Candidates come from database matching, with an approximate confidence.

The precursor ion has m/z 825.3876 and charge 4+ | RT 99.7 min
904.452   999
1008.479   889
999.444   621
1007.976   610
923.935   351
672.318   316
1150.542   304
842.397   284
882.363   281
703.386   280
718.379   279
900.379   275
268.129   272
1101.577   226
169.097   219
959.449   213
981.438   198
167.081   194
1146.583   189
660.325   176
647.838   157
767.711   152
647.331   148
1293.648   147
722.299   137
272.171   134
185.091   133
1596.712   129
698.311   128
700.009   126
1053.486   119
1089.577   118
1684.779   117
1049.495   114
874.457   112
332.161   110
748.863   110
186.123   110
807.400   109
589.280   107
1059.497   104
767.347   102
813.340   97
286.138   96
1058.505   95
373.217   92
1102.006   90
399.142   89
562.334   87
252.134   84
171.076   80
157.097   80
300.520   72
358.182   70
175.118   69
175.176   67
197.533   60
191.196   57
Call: [+57.0215]-KSYFDDSVPSTPAYSTSDFGGKPFASETPR
Chance of being right: 85%
Competing matches: K[+57.0215]SYFDDSVPSTPAYSTSDFGGKPFASETPR [5%]
Mods: carbamidomethylation on the N-terminus | Chemical formula: C147H212N36O51 | Monoisotopic mass: 3297.5102 Da | Matched intensity: 75% | Cleavages seen: 20 of 29 | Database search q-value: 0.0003 | Neutral mass: 3297.521 Da
Peak annotations (best match): [(157.10, "int(PS-CO)"), (167.08, "int(PS-H2O)"), (169.10, "int(PA)"), (175.12, "y1"), (185.09, "int(PS)"), (186.12, "b1"), (268.13, "int(PST-H2O)"), (272.17, "y2"), (286.14, "int(PST)"), (332.16, "int(PAY)"), (373.22, "y3"), (647.33, "y12 2+"), (647.84, "y12 2+ isotope"), (660.33, "y6"), (672.32, "y19 3+"), (698.31, "b5"), (807.40, "y7"), (813.34, "b6"), (842.40, "y16 2+"), (882.36, "b7-H2O"), (900.38, "b7"), (904.45, "y8"), (923.94, "y17 2+"), (959.45, "y18 2+"), (981.44, "b8-H2O"), (999.44, "b8"), (1007.98, "y19 2+"), (1008.48, "y19 2+ isotope"), (1049.50, "y20-H2O 2+"), (1058.51, "y20 2+"), (1089.58, "y10"), (1102.01, "y21 2+"), (1146.58, "y11"), (1150.54, "y22 2+"), (1293.65, "y12")]

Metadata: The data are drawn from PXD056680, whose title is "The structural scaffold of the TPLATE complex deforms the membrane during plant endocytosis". Organism of origin: Arabidopsis thaliana. Proteolytic enzyme: trypsin.